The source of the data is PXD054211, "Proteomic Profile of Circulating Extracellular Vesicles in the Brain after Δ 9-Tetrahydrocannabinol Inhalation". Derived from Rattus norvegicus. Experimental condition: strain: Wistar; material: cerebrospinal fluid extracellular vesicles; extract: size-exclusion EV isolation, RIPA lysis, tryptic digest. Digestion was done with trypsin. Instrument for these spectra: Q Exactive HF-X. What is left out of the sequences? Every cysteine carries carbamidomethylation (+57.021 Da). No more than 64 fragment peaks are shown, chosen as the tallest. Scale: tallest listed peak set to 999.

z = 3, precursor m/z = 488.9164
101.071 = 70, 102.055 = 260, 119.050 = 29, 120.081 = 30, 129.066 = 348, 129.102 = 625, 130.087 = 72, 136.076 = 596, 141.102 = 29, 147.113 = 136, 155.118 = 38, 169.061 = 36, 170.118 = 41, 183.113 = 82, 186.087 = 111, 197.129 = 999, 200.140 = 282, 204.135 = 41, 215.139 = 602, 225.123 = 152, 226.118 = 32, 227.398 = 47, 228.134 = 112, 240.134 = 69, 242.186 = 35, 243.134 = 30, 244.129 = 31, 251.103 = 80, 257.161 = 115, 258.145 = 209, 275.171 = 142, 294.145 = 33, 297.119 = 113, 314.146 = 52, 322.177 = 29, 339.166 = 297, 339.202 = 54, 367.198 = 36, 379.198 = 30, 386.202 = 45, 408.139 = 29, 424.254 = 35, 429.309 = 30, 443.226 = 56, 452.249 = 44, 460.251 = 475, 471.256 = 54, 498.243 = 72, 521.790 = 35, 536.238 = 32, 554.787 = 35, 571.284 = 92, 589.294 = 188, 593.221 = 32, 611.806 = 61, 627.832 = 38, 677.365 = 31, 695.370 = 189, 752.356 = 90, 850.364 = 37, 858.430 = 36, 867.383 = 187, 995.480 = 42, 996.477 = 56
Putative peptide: EINLKDYEGQQK, probability 0.99
PTMs: none
Mass error: +1.2 ppm
Intensity explained: 70%
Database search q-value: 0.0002
Taxon: Rattus norvegicus
Precursor neutral mass: 1463.727 Da
Residues the ladder does not order: E1-I2, G9-Q10
Fragment matches: 101.071 -> imm. Q, 102.055 -> a1, 129.102 -> y1-H2O, 130.087 -> y1-NH3, 136.076 -> imm. Y, 147.113 -> y1, 186.087 -> GQ internal, 200.140 -> IN-CO internal, 215.139 -> a2, 225.123 -> b2-H2O, 228.134 -> IN internal, 242.186 -> LK internal, 243.134 -> b2, 244.129 -> KD internal, 257.161 -> y2-H2O, 258.145 -> y2-NH3, 275.171 -> y2, 314.146 -> GQQ internal, 339.166 -> b3-H2O, 386.202 -> y3-NH3, 408.139 -> DYE internal, 443.226 -> y4-NH3, 452.249 -> b4-H2O, 460.251 -> y4, 471.256 -> NLKD internal, 498.243 -> y8++, 536.238 -> KDYE internal, 554.787 -> y9++, 571.284 -> y5-H2O, 589.294 -> y5, 611.806 -> y10++, 695.370 -> b6-H2O, 752.356 -> y6, 850.364 -> y7-NH3, 858.430 -> b7-H2O, 867.383 -> y7, 995.480 -> y8